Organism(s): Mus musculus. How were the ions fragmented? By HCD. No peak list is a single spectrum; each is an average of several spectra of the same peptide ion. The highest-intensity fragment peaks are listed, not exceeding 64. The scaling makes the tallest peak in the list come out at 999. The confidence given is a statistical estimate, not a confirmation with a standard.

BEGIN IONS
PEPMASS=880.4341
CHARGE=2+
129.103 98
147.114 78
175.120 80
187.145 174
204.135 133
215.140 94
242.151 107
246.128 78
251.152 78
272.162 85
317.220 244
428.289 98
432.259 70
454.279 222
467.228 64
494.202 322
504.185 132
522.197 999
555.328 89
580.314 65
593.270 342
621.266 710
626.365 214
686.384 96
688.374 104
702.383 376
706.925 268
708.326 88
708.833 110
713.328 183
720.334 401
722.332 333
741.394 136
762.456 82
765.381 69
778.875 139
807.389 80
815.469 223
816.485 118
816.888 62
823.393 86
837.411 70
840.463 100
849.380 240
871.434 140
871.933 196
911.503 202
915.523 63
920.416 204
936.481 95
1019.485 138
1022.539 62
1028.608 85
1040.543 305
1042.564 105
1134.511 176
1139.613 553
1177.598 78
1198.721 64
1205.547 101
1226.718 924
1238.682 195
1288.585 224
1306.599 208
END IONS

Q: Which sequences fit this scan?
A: Q(pyro)DGTHVVEAVDATHIGK 0.99

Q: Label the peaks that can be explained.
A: 129.103 y1-H2O, 147.114 y1, 204.135 y2, 251.152 internal-HI, 317.220 y3, 454.279 y4, 494.202 a5, 504.185 b5-H2O, 522.197 b5, 555.328 y5, 593.270 a6, 621.266 b6, 626.365 y6, 688.374 y13 2+, 713.328 b14-H2O 2+, 720.334 b7, 722.332 b14 2+, 741.394 y7, 778.875 b15 2+, 807.389 b16 2+, 840.463 y8, 849.380 b8, 871.434 precursor-H2O 2+, 871.933 precursor-NH3 2+, 911.503 y9, 920.416 b9, 1019.485 b10, 1022.539 y10-H2O, 1040.543 y10, 1134.511 b11, 1139.613 y11, 1205.547 b12, 1238.682 y12, 1288.585 b13-H2O, 1306.599 b13

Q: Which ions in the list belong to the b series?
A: b5, b6, b7, b8, b9, b10, b11, b12, b13, b14, b15 and b16.

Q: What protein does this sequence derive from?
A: Coagulation factor XIII A chain (F13a1, Q8BH61), residues 447 to 463.

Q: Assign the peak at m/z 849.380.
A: At m/z 849.380: b8, corresponding to the first 8 residues (QDGTHVVE), charge 1+.